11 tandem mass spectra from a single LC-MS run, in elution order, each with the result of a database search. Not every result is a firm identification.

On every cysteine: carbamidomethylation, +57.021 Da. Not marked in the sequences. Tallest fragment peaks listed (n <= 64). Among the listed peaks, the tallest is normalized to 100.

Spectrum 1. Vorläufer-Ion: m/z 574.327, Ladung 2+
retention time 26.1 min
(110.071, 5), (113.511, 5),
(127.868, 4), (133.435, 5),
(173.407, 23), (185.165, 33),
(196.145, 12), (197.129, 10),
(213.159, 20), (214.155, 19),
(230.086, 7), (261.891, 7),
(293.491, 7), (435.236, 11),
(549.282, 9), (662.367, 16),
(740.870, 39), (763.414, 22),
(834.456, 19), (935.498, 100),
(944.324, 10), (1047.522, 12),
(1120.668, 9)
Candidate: IVTATINPYR
Match probability: 99%
Calculated mass: 1146.6397 Da | Intensity explained: 57% | Precursor neutral mass: 1146.639 Da | Peptide ends: one end was not made by the enzyme | Order not shown by the fragments: I1-V2, P8-R10
Peak identities:
- 435.24: y(3)
- 549.28: y(4)
- 662.37: y(5)
- 763.41: y(6)
- 834.46: y(7)
- 935.50: y(8)
- 213.16: b(2)
- 185.17: a(2)

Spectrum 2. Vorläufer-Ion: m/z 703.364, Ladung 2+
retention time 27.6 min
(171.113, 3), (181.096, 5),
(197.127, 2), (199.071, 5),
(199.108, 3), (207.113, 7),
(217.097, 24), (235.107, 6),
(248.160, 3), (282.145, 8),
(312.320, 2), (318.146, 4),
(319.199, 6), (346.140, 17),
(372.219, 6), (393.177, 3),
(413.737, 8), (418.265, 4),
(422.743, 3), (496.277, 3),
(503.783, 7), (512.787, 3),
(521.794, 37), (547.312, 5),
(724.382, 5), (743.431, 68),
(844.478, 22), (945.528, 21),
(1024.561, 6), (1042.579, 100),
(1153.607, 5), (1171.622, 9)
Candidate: FSEPTTPVEVATK
Match probability: 99%
Calculated mass: 1404.7137 Da | Intensity explained: 92% | Precursor neutral mass: 1404.713 Da | Peptide ends: one end was not made by the enzyme | Order not shown by the fragments: F1-S2, P7-V8, T12-K13
Peak identities:
- 248.16: y(2)
- 319.20: y(3)
- 418.27: y(4)
- 547.31: y(5)
- 743.43: y(7)
- 372.22: y(7) 2+
- 844.48: y(8)
- 422.74: y(8) 2+
- 945.53: y(9)
- 1042.58: y(10)
- 521.79: y(10) 2+
- 1171.62: y(11)
- 235.11: b(2)
- 413.74: y(8)-H2O 2+
- 1024.56: y(10)-H2O
- 512.79: y(10)-H2O 2+
- 1153.61: y(11)-H2O
- 217.10: b(2)-H2O
- 346.14: b(3)-H2O
- 207.11: a(2)
- 171.11: int(VA)
- 181.10: int(PT-H2O)
- 197.13: int(PV)
- 199.11: int(PT)
- 496.28: int(PTTPV)

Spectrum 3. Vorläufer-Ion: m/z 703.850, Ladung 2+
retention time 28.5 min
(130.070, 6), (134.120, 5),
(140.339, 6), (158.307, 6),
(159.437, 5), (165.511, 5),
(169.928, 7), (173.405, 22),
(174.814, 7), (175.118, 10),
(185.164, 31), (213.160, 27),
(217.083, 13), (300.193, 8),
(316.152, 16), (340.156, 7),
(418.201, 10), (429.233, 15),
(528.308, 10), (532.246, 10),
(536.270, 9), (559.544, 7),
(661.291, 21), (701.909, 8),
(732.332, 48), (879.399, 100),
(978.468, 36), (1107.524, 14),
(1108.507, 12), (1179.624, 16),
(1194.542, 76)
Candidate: VLSEVFAENQDR
Match probability: 99%
Calculated mass: 1405.6838 Da | Intensity explained: 78% | Precursor neutral mass: 1405.685 Da | Peptide ends: one end was not made by the enzyme | Order not shown by the fragments: V1-L2, Q10-D11
Peak identities:
- 175.12: y(1)
- 418.20: y(3)
- 532.25: y(4)
- 661.29: y(5)
- 732.33: y(6)
- 879.40: y(7)
- 978.47: y(8)
- 1107.52: y(9)
- 1194.54: y(10)
- 213.16: b(2)
- 300.19: b(3)
- 429.23: b(4)
- 528.31: b(5)
- 185.16: a(2)
- 217.08: int(SE)
- 316.15: int(SEV)

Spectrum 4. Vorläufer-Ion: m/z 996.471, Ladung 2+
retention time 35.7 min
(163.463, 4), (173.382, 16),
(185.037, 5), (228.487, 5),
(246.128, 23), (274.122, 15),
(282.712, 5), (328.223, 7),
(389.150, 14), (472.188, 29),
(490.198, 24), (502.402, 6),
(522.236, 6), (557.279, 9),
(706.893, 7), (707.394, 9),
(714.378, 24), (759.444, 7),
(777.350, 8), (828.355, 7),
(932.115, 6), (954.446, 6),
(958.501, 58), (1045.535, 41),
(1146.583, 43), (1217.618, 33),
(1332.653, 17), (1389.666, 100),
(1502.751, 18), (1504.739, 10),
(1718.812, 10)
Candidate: CIDTIGDATSPFPEEIAR
Match probability: 99%
Calculated mass: 1990.9306 Da | Intensity explained: 80% | Precursor neutral mass: 1990.927 Da | Peptide ends: one end was not made by the enzyme | Order not shown by the fragments: C1-I2, P11-F12, P13-R18
Peak identities:
- 714.38: y(6)
- 958.50: y(8)
- 1045.54: y(9)
- 1146.58: y(10)
- 1217.62: y(11)
- 1332.65: y(12)
- 1389.67: y(13)
- 1502.75: y(14)
- 1718.81: y(16)
- 274.12: b(2)
- 389.15: b(3)
- 490.20: b(4)
- 472.19: b(4)-H2O
- 828.36: b(8)-H2O
- 246.13: a(2)

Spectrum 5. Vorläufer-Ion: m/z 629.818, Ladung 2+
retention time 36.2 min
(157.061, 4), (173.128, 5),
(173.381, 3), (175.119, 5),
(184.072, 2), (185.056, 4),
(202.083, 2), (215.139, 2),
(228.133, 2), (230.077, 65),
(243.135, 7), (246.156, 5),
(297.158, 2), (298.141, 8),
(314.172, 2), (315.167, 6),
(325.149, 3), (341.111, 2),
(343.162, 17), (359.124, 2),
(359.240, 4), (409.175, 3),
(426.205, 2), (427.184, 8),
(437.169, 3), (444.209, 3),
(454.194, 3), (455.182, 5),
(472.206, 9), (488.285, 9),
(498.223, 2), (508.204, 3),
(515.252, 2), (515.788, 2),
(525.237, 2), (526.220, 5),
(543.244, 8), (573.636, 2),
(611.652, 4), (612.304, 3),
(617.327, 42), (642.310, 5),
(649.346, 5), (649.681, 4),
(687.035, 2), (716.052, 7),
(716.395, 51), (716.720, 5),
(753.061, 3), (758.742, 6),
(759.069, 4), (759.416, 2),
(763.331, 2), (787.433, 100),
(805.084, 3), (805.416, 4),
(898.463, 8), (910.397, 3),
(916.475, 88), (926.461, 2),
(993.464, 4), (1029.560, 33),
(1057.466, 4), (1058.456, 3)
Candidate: NN(+0.98)LEAVEEIAR
Match probability: 80%
Lower-ranked matches: N(+0.98)NLEAVEEIAR - 20%
Precursor neutral mass: 1257.621 Da
Peak identities, taking the likeliest candidate:
- 175.12: y(1)
- 246.16: y(2)
- 359.24: y(3)
- 488.29: y(4)
- 617.33: y(5)
- 716.40: y(6)
- 787.43: y(7)
- 916.48: y(8)
- 1029.56: y(9)
- 230.08: b(2)
- 343.16: b(3)
- 472.21: b(4)
- 543.24: b(5)
- 642.31: b(6)
- 898.46: y(8)-H2O
- 325.15: b(3)-H2O
- 454.19: b(4)-H2O
- 455.18: b(4)-NH3
- 526.22: b(5)-NH3
- 202.08: a(2)
- 315.17: a(3)
- 444.21: a(4)
- 215.14: int(LE-CO)
- 243.14: int(LE)
- 314.17: int(LEA)

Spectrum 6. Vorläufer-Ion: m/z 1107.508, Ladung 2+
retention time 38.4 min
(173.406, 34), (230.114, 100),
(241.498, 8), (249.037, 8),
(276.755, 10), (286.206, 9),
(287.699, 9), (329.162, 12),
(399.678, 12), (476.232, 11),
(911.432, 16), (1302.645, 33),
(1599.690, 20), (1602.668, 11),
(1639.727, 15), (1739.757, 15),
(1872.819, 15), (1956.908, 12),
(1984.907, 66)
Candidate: AAWFVEDNLDDHSVGTGGLPN
Match probability: 90%
Calculated mass: 2213.0025 Da | Intensity explained: 55% | Precursor neutral mass: 2213.001 Da | Peptide ends: one end was not made by the enzyme | Order not shown by the fragments: A1-W3, E6-L19, P20-N21
Peak identities:
- 230.11: y(2)
- 1639.73: y(16)
- 329.16: b(3)
- 476.23: b(4)
- 1984.91: b(19)
- 1739.76: b(16)-H2O
- 1956.91: a(19)

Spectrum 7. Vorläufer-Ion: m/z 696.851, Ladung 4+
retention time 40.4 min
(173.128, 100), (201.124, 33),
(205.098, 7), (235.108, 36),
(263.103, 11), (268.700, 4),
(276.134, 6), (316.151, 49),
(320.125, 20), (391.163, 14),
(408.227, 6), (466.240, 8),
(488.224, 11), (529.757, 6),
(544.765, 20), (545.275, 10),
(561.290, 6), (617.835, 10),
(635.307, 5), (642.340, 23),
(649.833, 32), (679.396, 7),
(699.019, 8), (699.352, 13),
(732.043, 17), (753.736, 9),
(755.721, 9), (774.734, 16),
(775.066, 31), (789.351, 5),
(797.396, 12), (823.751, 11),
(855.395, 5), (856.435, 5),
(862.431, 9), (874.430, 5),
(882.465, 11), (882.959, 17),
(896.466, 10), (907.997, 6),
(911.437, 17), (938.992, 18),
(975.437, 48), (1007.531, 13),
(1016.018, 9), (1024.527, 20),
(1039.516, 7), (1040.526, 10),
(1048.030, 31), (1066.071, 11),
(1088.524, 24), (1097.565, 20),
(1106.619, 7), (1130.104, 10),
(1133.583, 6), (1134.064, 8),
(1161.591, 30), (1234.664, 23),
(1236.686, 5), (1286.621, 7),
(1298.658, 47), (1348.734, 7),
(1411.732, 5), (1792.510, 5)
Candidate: SLDFGAVW(+31.99)INTHIPIIGEM(+15.99)PHGGFK
Match probability: 90%
Calculated mass: 2783.3741 Da | Intensity explained: 79% | Precursor neutral mass: 2783.375 Da | Order not shown by the fragments: S1-L2, I9-H12, P14-I15, G17-M19, P20-H21, G22-K25
Peak identities:
- 408.23: y(4)
- 642.34: y(6)
- 975.44: y(9)
- 488.22: y(9) 2+
- 1088.52: y(10)
- 544.77: y(10) 2+
- 1298.66: y(12)
- 649.83: y(12) 2+
- 1411.73: y(13)
- 938.99: y(17) 2+
- 1048.03: y(18) 2+
- 699.02: y(18) 3+
- 1097.57: y(19) 2+
- 732.04: y(19) 3+
- 755.72: y(20) 3+
- 1161.59: y(21) 2+
- 774.73: y(21) 3+
- 823.75: y(22) 3+
- 201.12: b(2)
- 316.15: b(3)
- 911.44: y(9)-CH4SO
- 1024.53: y(10)-CH4SO
- 1234.66: y(12)-CH4SO
- 617.84: y(12)-CH4SO 2+
- 1039.52: y(18)-NH3 2+
- 896.47: b(16)-H2O 2+
- 173.13: a(2)
- 205.10: int(FG)
- 235.11: int(DF-CO)
- 263.10: int(DF)
- 276.13: int(FGA)
- 320.13: int(DFG)
- 391.16: int(DFGA)
- 466.24: int(INTH)
- 545.28: int(VW(+31.99)IN)
- 699.35: y(18) 3+ M+1
- 775.07: y(21) 3+ M+1

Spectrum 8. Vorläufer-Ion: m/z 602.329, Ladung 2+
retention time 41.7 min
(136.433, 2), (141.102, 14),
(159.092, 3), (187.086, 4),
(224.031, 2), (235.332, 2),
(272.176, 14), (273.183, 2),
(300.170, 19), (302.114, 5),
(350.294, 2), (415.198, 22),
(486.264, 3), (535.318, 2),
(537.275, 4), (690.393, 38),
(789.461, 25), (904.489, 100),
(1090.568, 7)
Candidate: LWN(+0.98)VSPALFR
Match probability: 90%
Calculated mass: 1202.6448 Da | Intensity explained: 88% | Precursor neutral mass: 1202.643 Da | Order not shown by the fragments: S5-R10
Peak identities:
- 690.39: y(6)
- 789.46: y(7)
- 904.49: y(8)
- 1090.57: y(9)
- 300.17: b(2)
- 415.20: b(3)
- 537.28: y(9)-NH3 2+
- 272.18: a(2)
- 302.11: int(WN(+0.98))
- 159.09: imm. W

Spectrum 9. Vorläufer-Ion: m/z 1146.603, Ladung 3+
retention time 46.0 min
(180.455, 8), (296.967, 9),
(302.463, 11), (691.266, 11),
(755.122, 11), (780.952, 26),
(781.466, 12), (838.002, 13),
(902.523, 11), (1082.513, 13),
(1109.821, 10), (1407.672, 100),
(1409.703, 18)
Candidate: VLELLPKPEVEELALEEVPDISYSDIGGLDR
Match probability: 60%
Precursor neutral mass: 3436.787 Da
Peak identities:
- 1082.51: y(10)
- 1407.67: y(13)
- 780.95: b(14) 2+

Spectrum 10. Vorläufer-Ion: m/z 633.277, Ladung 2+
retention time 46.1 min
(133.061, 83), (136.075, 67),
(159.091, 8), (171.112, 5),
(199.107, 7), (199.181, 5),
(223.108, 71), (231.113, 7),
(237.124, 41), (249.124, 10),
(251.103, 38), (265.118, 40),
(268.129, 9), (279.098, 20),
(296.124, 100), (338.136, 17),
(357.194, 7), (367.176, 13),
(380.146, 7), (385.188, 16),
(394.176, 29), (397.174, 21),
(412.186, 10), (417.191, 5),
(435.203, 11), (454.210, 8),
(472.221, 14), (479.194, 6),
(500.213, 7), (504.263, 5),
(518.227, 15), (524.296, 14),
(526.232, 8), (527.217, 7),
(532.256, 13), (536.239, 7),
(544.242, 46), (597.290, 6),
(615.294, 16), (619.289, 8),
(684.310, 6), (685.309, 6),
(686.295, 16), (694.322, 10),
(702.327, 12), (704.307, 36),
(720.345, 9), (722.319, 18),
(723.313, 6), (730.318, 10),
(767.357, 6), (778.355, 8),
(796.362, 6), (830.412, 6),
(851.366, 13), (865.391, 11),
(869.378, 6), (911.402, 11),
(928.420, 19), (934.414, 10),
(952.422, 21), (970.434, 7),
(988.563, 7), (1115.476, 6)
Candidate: SYSPTWFTYN
Match probability: 99%
Calculated mass: 1264.5401 Da | Intensity explained: 82% | Precursor neutral mass: 1264.539 Da | Peptide ends: one end was not made by the enzyme | Order not shown by the fragments: S1-Y2, P4-T5
Peak identities:
- 133.06: y(1)
- 296.12: y(2)
- 397.17: y(3)
- 544.24: y(4)
- 730.32: y(5)
- 928.42: y(7)
- 251.10: b(2)
- 338.14: b(3)
- 536.24: b(5)
- 722.32: b(6)
- 869.38: b(7)
- 970.43: b(8)
- 279.10: y(2)-NH3
- 380.15: y(3)-NH3
- 526.23: y(4)-H2O
- 527.22: y(4)-NH3
- 911.40: y(7)-NH3
- 518.23: b(5)-H2O
- 704.31: b(6)-H2O
- 851.37: b(7)-H2O
- 952.42: b(8)-H2O
- 1115.48: b(9)-H2O
- 223.11: a(2)
- 694.32: a(6)
- 171.11: int(PT-CO)
- 199.11: int(PT)
- 231.11: int(FT-H2O)
- 237.12: int(TY-CO)
- 249.12: int(FT)
- 265.12: int(TY)
- 367.18: int(PTW-H2O)
- 385.19: int(PTW)
- 394.18: int(FTY-H2O)
- 412.19: int(FTY)
- 417.19: int(TWF-H2O)
- 435.20: int(TWF)
- 472.22: int(SPTW)
- 532.26: int(PTWF)
- 796.36: int(PTWFTY)
- 136.08: imm. Y
- 159.09: imm. W

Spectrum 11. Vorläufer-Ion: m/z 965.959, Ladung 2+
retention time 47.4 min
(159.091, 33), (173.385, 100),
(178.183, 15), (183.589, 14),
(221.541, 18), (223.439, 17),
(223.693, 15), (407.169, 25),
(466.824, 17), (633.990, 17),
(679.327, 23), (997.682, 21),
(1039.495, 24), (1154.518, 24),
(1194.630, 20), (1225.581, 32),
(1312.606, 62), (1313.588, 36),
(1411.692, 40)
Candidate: GYWLVSADGGVFN(+0.98)FGNAR
Match probability: 55%
Lower-ranked matches: GYWLVSADGGVFNFGN(+0.98)AR - 30%
Precursor neutral mass: 1929.903 Da
Peak identities, taking the likeliest candidate:
- 679.33: y(6)
- 1039.50: y(10)
- 1154.52: y(11)
- 1225.58: y(12)
- 1312.61: y(13)
- 1411.69: y(14)
- 407.17: b(3)
- 159.09: imm. W

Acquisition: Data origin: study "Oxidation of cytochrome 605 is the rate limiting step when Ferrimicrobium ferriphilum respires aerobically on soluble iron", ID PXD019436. The sample derives from Ferrimicrobium acidiphilum DSM 19497. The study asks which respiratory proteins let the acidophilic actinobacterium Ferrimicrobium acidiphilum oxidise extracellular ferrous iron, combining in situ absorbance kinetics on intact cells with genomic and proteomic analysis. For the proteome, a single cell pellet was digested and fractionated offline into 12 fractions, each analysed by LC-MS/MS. Experimental condition: strain: DSM 19497; material: cells. The protein sample was treated with trypsin for digestion. Fragmentation by HCD; spectra measured on Orbitrap Fusion.